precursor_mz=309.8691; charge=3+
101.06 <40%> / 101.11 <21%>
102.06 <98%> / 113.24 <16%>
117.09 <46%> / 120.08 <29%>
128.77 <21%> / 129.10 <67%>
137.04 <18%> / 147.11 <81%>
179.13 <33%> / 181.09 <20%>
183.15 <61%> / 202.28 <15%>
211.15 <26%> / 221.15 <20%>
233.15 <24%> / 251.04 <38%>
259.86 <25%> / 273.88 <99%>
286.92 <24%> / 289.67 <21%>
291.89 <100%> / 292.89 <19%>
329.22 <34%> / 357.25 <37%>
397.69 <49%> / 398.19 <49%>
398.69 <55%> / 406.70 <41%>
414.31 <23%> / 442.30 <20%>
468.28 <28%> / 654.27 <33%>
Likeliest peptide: KVTIEPIK
How sure: fairly high
Modified residues: none
Elemental formula: C43H78N10O12
Mass error: +5.8 ppm
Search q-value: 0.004
Protein match: Small ribosomal subunit protein uS3m (VAR1, P02381)
Residues: 202-209
Order not fixed by the main ion series: K1-T3, P6-I7
Ions assigned: a1 at 101.11; immonium E at 102.06; y1-H2O at 129.10; y1 at 147.11; y3 2+ at 179.13; b2-NH3 at 211.15; b3 at 329.22; y3 at 357.25; a4 at 414.31; b4 at 442.30; y4-H2O at 468.28

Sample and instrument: Species: Saccharomyces cerevisiae. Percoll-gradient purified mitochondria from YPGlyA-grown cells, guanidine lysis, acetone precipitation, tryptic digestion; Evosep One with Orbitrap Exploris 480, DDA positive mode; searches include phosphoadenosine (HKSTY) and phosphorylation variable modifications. The sample: material: mitochondria; genotype: wild type; method: Orbitrap Exploris 480, DDA positive mode. For digestion, trypsin was used. The fragments were produced by HCD.